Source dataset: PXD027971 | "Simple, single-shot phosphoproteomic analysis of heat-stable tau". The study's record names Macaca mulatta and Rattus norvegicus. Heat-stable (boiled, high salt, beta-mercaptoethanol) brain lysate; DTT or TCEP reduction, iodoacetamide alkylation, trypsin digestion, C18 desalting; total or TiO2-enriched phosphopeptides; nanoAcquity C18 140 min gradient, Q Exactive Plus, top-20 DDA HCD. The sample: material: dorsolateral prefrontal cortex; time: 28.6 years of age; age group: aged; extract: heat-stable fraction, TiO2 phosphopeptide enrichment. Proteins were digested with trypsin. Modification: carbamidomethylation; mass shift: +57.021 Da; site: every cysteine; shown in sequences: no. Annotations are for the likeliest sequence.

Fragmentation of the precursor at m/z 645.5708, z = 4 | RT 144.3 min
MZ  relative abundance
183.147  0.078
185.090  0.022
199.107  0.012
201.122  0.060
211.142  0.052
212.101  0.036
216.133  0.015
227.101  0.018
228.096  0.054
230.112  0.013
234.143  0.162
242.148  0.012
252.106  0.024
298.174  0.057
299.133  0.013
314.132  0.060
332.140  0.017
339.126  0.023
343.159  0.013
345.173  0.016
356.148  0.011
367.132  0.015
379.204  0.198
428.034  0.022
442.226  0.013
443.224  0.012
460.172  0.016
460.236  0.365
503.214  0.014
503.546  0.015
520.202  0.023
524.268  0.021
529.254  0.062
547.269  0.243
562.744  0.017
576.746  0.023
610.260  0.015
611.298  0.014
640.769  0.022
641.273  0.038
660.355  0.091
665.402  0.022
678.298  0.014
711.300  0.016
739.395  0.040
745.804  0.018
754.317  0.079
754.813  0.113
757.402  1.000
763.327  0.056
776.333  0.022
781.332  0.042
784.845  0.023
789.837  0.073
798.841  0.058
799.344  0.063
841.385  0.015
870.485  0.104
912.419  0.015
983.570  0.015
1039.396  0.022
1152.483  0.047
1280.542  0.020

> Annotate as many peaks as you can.
234.143 = y2, 460.236 = y4, 547.269 = y5, 660.355 = y6, 757.402 = y7, 379.204 = y7(2+), 870.485 = y8, 983.570 = y9, 611.298 = y23(4+), 252.106 = b2, 367.132 = b3, 1039.396 = b9, 520.202 = b9(2+), 1152.483 = b10, 576.746 = b10(2+), 1280.542 = b11, 640.769 = b11(2+), 763.327 = b14(2+), 798.841 = b15(2+), 216.133 = y2-H2O, 345.173 = y3-H2O, 442.226 = y4-H2O, 529.254 = y5-H2O, 739.395 = y7-H2O, 332.140 = b6-H2O(2+), 711.300 = b13-NH3(2+), 754.317 = b14-H2O(2+), 754.813 = b14-NH3(2+), 789.837 = b15-H2O(2+), 183.147 = int(LP-CO), 185.090 = int(SP), 199.107 = int(PE-CO), 201.122 = int(LS), 211.142 = int(LP), 212.101 = int(QT-H2O), 227.101 = int(PE), 230.112 = int(QT), 242.148 = int(IQ), 298.174 = int(PLS), 314.132 = int(SPE), 343.159 = int(NDI), 524.268 = int(PLSPE), 799.344 = b15(2+)+i

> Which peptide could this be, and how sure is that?
HNDGKEENDIQTGSALLPLSPESK
Assignment confidence: near certain, 99%
Could also be: n/a